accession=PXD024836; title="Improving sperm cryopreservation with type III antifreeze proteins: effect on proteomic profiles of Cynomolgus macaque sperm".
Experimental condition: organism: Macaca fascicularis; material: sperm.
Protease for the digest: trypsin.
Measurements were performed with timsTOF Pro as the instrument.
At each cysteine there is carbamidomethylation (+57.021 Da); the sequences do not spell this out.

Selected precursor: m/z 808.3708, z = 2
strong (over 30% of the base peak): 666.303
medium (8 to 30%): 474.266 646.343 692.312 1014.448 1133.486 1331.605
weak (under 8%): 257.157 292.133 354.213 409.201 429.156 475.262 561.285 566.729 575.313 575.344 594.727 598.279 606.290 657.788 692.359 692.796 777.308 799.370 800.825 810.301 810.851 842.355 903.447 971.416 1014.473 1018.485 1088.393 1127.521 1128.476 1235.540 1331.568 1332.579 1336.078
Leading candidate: GGGIPTDDEQATGLER
P(correct): 99%
Modified residues: none
Molecular formula: C65H106N20O28
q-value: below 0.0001
Neutral mass: 1614.727 Da
Order not shown by the fragments: G1-I4, P5-T6, G13-R16
Assignments: y4 at 474.266, y5 at 575.313, y6 at 646.343, y8 at 903.447, y9 at 1018.485, y10 at 1133.486, y12 at 1331.605, y12²⁺ at 666.303, b7 at 598.279, b9 at 842.355, y12-NH3²⁺ at 657.788, prec-H2O²⁺ at 799.370